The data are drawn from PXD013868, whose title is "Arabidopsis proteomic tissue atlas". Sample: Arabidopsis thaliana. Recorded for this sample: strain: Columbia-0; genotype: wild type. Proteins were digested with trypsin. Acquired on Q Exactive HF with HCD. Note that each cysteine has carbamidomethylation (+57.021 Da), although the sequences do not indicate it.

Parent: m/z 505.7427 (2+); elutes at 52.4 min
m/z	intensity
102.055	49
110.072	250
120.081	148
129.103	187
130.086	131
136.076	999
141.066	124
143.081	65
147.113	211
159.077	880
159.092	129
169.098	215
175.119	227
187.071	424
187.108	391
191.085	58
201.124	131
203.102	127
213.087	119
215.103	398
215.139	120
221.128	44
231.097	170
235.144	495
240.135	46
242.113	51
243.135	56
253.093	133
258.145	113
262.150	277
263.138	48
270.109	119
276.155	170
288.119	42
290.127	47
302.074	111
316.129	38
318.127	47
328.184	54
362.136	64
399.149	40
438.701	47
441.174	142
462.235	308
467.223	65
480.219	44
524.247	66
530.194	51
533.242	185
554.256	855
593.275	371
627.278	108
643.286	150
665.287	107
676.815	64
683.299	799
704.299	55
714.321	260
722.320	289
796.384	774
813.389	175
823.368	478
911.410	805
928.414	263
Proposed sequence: VDLESYER [0.99]
Modifications: none
Precursor error: -0.8 ppm
Matched intensity: 39%
Backbone bonds with an ion: 6 of 7
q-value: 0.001
Observed mass: 1009.471 Da
Residues the ladder does not order: Y6-E7
What each peak is:
y1 175.119
y3 467.223
y4 554.256
y5 683.299
y6 796.384
y7 911.410
b2 215.103
b3 328.184
y5-H2O 665.287
a2 187.108
E immonium 102.055
Y immonium 136.076